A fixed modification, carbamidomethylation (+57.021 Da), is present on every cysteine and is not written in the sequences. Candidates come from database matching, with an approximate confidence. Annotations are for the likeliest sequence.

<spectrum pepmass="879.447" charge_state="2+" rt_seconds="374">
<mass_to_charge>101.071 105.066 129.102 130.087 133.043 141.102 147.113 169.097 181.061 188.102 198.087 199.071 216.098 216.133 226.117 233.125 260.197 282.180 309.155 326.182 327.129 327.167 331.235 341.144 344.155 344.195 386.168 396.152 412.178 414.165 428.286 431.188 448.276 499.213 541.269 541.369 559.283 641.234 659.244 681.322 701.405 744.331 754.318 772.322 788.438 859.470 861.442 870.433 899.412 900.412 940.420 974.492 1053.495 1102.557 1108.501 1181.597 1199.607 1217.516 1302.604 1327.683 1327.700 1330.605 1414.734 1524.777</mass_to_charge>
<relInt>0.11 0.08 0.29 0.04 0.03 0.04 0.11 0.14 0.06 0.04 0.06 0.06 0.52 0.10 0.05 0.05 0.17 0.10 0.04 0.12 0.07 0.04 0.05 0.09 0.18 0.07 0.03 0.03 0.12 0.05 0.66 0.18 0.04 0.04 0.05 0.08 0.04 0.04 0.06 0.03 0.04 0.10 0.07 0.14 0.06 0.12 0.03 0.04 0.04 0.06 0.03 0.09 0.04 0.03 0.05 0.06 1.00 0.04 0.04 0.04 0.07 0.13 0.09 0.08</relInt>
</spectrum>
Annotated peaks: 147.113 is y1, 260.197 is y2, 331.235 is y3, 428.286 is y4, 541.369 is y5, 701.405 is y6, 788.438 is y7, 859.470 is y8, 974.492 is y9, 1102.557 is y10, 1199.607 is y11, 1327.700 is y12, 1414.734 is y13, 216.098 is b2, 344.155 is b3, 431.188 is b4, 559.283 is b5, 899.412 is b8, 1217.516 is b11, 1330.605 is b12, 129.102 is y1-18, 130.087 is y1-17, 1181.597 is y11-18, 1524.777 is y14-18, 198.087 is b2-18, 199.071 is b2-17, 327.129 is b3-17, 414.165 is b4-17, 541.269 is b5-18, 188.102 is a2, 1302.604 is a12, 870.433 is precursor-18^2, 141.102 is int(PA-28), 169.097 is int(PA), 216.133 is int(SK), 226.117 is int(PQ), 282.180 is int(LPA), 326.182 is int(QSK-18), 341.144 is int(PQD), 344.195 is int(QSK), 499.213 is int(PQDAS), 659.244 is int(PQDASC), 101.071 is immonium Q, 133.043 is immonium C(cam)
Peptide: SQQSKPQDASCLPALK, high
Molecular formula: C73H124N22O26S | Calculated mass: 1756.8778 Da | Explained intensity: 83% | Cleavages seen: 14 of 15 | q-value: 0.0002 | Observed mass: 1756.879 Da

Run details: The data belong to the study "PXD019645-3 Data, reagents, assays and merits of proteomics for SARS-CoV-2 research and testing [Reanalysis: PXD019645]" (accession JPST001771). Sample conditions: material: cells. Enzymatic digestion was performed using trypsin. Analysis was carried out on Orbitrap Fusion Lumos.